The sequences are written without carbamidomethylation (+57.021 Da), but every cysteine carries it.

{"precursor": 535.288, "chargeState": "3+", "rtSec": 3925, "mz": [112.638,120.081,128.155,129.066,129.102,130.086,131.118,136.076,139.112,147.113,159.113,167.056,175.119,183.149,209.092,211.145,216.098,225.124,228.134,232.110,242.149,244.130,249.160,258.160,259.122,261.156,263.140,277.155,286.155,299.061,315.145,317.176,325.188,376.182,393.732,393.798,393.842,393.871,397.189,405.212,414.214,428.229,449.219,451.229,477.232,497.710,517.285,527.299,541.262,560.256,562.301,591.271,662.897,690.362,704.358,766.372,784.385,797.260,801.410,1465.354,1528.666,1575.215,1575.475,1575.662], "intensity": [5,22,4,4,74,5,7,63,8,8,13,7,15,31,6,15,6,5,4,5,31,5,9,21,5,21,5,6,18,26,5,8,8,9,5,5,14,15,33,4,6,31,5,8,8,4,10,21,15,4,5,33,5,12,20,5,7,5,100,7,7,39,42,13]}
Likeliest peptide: LQWVYIPLNTDNK
Confidence: 99%
Close rivals: none found
Share of listed intensity explained: 51% | Cleavages seen: 11 of 12 | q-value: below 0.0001 | Precursor neutral mass: 1602.842 Da | Order taken from the database: L1-Q2
Identified fragments:
y1-H2O	129.102
y1-NH3	130.086
imm. Y	136.076
y1	147.113
b2-NH3	225.124
b2	242.149
y2-NH3	244.130
y2	261.156
int PLN	325.188
y3	376.182
int QWV	414.214
b3	428.229
int WVY	449.219
y4	477.232
b4	527.299
int PLNTD	541.262
int WVYI	562.301
y5	591.271
b5	690.362
y6	704.358
y7-NH3	784.385
y7	801.410

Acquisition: The sample under study is from Schistosoma mansoni. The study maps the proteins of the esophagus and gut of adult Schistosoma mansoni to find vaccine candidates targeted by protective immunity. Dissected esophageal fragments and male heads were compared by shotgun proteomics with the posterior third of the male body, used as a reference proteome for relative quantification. The sample: material: esophageal fragment; time: adult, 45 days after mouse infection. Protease used: trypsin.